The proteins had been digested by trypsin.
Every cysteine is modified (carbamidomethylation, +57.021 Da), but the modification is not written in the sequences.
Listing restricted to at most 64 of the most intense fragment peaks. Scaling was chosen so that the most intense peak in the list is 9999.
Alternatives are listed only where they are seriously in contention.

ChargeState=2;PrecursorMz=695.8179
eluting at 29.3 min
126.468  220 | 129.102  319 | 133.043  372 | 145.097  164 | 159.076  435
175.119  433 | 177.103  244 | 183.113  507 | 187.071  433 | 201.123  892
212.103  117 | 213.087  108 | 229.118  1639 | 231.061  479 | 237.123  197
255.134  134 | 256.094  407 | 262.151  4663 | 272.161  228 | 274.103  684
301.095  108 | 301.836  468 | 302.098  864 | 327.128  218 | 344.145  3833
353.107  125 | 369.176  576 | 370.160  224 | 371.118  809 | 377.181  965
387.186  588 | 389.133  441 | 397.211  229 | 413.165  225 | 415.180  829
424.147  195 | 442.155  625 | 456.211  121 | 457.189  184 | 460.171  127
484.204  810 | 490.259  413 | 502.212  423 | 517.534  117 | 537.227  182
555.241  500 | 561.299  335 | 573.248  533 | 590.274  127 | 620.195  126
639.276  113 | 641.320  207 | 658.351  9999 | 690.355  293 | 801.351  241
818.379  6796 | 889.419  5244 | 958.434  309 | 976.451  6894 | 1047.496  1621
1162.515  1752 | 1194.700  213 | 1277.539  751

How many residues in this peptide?
Its length is 13 residues.

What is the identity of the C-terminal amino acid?
Arginine (R)

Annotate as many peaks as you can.
175.119: y1 +R
262.151: y2 +S
377.181: y3 +N[+0.9840]
490.259: y4 +L
561.299: y5 +A
658.351: y6 +P
818.379: y7 +C
889.419: y8 +A
976.451: y9 +S
1047.496: y10 +A
1162.515: y11 +D
1277.539: y12 +D
639.276: y12++
229.118: b2 +LD
344.145: b3 +D
415.180: b4 +A
502.212: b5 +S
573.248: b6 +A
641.320: y6-NH3
801.351: y7-NH3
958.434: y9-H2O
484.204: b5-H2O
555.241: b6-H2O
201.123: a2
387.186: a4
159.076: int. AS
187.071: int. DA
231.061: int. DD
256.094: int. DAS-H2O
274.103: int. DAS
302.098: int. DDA
389.133: int. DDAS
397.211: int. PALN[+0.9840]
133.043: Imm-C(cam)

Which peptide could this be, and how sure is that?
1. LDDASACPALN[+0.9840]SR, 99%

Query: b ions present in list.
b2, b3, b4, b5 and b6.